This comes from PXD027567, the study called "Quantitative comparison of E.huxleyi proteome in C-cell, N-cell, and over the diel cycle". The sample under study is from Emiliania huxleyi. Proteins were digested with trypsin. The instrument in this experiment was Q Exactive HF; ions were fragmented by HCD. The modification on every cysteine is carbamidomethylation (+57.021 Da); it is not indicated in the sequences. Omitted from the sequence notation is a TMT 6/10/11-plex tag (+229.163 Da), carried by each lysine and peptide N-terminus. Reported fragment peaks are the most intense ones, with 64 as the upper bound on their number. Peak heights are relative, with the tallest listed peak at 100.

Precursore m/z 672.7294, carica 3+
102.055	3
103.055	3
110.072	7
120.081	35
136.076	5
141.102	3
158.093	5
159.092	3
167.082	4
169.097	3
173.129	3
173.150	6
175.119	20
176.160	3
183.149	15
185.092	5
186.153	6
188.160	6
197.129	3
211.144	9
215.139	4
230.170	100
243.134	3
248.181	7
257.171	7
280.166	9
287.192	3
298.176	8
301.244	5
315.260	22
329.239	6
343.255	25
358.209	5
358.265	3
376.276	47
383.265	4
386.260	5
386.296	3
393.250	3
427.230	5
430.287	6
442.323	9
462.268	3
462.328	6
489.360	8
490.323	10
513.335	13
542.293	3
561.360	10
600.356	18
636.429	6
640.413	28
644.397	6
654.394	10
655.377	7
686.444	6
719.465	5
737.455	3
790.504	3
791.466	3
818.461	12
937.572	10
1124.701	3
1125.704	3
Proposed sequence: GVVDAFPLFSQIHK
Estimated confidence: 90%
Mods: only the fixed ones; Calculated mass: 2015.1610 Da; Precursor error: +2.7 ppm; Intensity explained: 41%; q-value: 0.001
Fragment matches:
110.072  immonium H
120.081  immonium F
230.170  cleaved tag
257.171  y2++
287.192  b1
358.265  a2
376.276  y1
386.260  b2
513.335  y2
600.356  b4
737.455  y4-NH3
818.461  b6